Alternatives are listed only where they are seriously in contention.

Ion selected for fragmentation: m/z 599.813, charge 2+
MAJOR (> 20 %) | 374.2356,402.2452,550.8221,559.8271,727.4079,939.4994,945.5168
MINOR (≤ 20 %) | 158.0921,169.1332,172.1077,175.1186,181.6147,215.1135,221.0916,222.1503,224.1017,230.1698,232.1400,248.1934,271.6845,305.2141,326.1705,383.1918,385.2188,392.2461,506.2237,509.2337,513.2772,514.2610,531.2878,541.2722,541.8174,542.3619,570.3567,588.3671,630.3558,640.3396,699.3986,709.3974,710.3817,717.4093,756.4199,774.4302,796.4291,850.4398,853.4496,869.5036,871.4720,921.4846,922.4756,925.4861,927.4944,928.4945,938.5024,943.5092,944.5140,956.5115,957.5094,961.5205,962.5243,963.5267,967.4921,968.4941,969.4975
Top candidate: [TMTpro]-S[Phospho]PVEGLGR (0.99)
PTMs: a TMTpro tag on the N-terminus and phosphorylation on S1; Calculated monoisotopic mass: 1197.6079 Da; Intensity explained: 41%; Source protein: U5 small nuclear ribonucleoprotein TSSC4 (TSSC4, Q9Y5U2); Location: 132-139; Protein's organism: Homo sapiens; Observed mass: 1197.611 Da; Order not shown by the fragments: G5-L6
Peaks accounted for: 158.0921 is y1-NH3+, 175.1186 is y1+, 215.1135 is y2-NH3+, 232.1400 is y2+, 305.2141 is intact tag, 326.1705 is int. PVE, 383.1918 is int. PVEG, 385.2188 is y4-NH3+, 402.2452 is y4+, 513.2772 is y5-H2O+, 514.2610 is y5-NH3+, 531.2878 is y5+, 541.2722 is a2+, 550.8221 is p-H3PO4++, 570.3567 is b3-H3PO4+, 630.3558 is y6+, 640.3396 is a3+, 699.3986 is b4-H3PO4+, 709.3974 is y7-H2O+, 710.3817 is y7-NH3+, 727.4079 is y7+, 756.4199 is b5-H3PO4+, 869.5036 is b6-H3PO4+

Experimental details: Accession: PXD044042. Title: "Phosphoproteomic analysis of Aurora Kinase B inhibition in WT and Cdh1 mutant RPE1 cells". The sample is from Homo sapiens. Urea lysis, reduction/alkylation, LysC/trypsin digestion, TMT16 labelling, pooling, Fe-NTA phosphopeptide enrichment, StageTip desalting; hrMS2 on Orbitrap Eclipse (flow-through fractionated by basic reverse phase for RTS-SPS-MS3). Recorded for this sample: strain: RPE1; material: cells; tmt mix: wild type and Cdh1 mutant, barasertib and untreated. Cleaved with trypsin. The measurements used Orbitrap Eclipse as the mass spectrometer and HCD for fragmentation.